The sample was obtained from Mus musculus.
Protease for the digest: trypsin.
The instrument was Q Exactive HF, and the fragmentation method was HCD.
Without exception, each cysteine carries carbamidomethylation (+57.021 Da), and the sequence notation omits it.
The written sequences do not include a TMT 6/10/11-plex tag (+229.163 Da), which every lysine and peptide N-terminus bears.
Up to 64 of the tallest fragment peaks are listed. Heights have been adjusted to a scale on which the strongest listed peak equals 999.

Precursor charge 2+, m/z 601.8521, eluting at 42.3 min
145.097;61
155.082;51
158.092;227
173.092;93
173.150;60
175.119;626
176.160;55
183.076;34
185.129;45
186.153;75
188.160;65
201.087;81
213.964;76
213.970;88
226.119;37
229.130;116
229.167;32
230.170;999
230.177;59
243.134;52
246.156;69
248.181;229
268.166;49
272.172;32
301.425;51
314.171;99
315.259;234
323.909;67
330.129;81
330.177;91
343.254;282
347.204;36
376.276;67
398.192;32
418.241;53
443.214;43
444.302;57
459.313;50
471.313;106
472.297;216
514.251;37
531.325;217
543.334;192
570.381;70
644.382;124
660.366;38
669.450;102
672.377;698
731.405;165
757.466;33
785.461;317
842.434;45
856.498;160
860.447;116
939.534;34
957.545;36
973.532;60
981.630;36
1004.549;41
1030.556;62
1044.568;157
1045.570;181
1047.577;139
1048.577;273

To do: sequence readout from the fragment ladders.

For precursor m/z 601.8521 and charge 2+: neutral mass 1201.690 Da.

Beginning at water plus a proton (19.018), read the y ions from the C-terminus:
y1 175.119: +156.101 = R
y2 246.156: +71.037 = A
y3 347.204: +101.048 = T
y4 418.241: +71.037 = A
y5 531.325: +113.084 = L/I
y6 660.366: +129.041 = E
y7 731.405: +71.039 = A
y8 860.447: +129.042 = E
From the last y ion up to MH+: 342.25 = L/I with the terminal +229.16

The b-ion series, read from the N-terminus, with a start of 1.007 (one proton):
b1 343.254: +342.247 = L/I with the terminal +229.16
b2 472.297: +129.043 = E
b3 543.334: +71.037 = A
b4 672.377: +129.043 = E
b5 785.461: +113.084 = L/I
b6 856.498: +71.037 = A
b7 957.545: +101.047 = T
The last b ion falls 227.14 short of MH+ minus water, which corresponds to tentatively A + R, or L/I + N, or Q + V, order unknown

The spectrum matches LEAELATAR, whose calculated mass is 1201.687 Da. The steps do not tell L from I, so the letters chosen there are not shown by the ladders.

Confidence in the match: 0.99
Interpreted peaks: 145.097 is AT-CO internal | 155.082 is AT-H2O internal | 158.092 is y1-NH3 | 173.092 is AT internal | 175.119 is y1 | 183.076 is EA-H2O internal | 185.129 is LA internal | 201.087 is EA internal | 229.130 is y2-NH3 | 230.170 is cleaved tag | 243.134 is EL internal | 246.156 is y2 | 314.171 is AEL internal | 315.259 is a1 | 330.129 is EAE internal | 330.177 is y3-NH3 | 343.254 is b1 | 347.204 is y3 | 418.241 is y4 | 443.214 is EAEL internal | 444.302 is a2 | 472.297 is b2 | 531.325 is y5 | 543.334 is b3 | 644.382 is a4 | 660.366 is y6 | 672.377 is b4 | 731.405 is y7 | 757.466 is a5 | 785.461 is b5 | 842.434 is y8-H2O | 856.498 is b6 | 860.447 is y8 | 939.534 is b7-H2O | 957.545 is b7